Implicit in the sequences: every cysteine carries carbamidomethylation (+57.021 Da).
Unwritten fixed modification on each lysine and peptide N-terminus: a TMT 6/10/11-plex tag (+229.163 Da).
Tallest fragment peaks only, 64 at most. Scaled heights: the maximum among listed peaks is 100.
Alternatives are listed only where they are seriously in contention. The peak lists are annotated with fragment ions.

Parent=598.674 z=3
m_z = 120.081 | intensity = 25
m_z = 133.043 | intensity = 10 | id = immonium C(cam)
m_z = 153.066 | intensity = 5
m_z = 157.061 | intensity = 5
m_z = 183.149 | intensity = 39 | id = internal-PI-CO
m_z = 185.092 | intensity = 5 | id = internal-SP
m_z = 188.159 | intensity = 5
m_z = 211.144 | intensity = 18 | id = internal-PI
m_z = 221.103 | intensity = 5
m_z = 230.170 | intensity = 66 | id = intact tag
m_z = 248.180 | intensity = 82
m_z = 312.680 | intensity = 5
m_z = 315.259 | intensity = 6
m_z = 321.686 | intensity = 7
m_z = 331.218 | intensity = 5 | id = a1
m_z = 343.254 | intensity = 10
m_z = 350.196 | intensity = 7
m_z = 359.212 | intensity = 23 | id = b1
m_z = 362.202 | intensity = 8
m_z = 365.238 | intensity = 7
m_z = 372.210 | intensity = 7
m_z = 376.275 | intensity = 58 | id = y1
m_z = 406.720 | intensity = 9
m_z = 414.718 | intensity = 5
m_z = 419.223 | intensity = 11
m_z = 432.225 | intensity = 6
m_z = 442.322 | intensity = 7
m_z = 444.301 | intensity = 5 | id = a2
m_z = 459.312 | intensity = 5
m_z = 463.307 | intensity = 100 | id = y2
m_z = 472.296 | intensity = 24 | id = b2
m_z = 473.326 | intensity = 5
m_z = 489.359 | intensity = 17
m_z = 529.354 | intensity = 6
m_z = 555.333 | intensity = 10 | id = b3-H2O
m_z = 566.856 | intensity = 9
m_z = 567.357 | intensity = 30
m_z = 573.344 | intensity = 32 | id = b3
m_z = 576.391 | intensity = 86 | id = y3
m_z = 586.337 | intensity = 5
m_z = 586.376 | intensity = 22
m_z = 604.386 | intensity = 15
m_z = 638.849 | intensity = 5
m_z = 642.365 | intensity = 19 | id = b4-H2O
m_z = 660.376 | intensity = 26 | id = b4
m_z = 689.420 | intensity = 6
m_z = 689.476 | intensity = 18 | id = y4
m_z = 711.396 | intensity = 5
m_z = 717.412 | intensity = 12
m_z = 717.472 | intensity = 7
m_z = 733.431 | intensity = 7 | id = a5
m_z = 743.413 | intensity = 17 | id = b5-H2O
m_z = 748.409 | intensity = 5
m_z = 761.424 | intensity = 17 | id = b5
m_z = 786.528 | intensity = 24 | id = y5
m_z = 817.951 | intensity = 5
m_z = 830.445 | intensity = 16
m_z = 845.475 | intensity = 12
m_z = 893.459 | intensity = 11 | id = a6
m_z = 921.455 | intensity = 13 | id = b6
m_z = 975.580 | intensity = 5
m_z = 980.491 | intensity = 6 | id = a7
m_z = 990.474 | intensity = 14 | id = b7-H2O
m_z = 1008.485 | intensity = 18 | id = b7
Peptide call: ELTSTCSPIISK
ID confidence: confident, 99%
Calculated mass: 1793.0010 Da
Share of listed intensity explained: 62%
Backbone bonds with an ion: 11 of 11
Organism: Homo sapiens
Measured neutral mass: 1793.000 Da
Order not shown by the fragments: none

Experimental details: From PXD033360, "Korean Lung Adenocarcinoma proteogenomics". In terms of species, the sample is from Homo sapiens. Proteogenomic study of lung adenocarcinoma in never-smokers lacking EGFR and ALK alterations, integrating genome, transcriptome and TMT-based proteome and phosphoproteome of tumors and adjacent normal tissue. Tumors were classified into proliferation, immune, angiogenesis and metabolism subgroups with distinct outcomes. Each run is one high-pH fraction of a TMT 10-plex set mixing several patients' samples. The sample: material: lung tissue; clinical group: never-smoker lung adenocarcinoma without EGFR or ALK alteration; extract: tryptic peptides, high-pH reversed-phase fraction, global proteome; fraction: 1. The sample was digested using trypsin. Instrument: Q Exactive; fragmentation: HCD.